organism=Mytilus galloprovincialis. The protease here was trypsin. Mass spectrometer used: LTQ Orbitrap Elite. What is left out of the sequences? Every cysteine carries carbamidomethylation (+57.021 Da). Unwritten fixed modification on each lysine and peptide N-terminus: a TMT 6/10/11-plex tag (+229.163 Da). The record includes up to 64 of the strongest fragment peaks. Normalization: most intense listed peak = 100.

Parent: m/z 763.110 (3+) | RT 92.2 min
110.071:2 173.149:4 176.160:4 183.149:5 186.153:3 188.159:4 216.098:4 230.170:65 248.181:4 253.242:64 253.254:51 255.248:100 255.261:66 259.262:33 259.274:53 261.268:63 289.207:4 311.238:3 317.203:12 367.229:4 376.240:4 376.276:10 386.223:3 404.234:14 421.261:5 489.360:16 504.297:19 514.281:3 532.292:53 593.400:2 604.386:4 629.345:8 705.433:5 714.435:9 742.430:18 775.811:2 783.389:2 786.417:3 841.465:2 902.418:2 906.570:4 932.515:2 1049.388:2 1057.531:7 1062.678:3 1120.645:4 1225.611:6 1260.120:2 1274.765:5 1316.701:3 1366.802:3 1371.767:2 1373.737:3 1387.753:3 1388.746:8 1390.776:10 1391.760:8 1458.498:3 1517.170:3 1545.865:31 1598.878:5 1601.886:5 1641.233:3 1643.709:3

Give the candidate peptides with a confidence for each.
SSQPIPSSPDKTDLK (0.99)

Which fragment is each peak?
[(230.170, "whole tag"), (532.292, "b3"), (504.297, "a3"), (742.430, "b5"), (489.360, "y2"), (404.234, "b2"), (317.203, "b1"), (376.276, "y1"), (714.435, "a5"), (629.345, "b4"), (705.433, "y4"), (1274.765, "y7"), (376.240, "a2"), (289.207, "a1"), (604.386, "y3"), (786.417, "PDKTD internal"), (386.223, "b2-H2O"), (514.281, "b3-H2O"), (841.465, "PSSPDK internal")]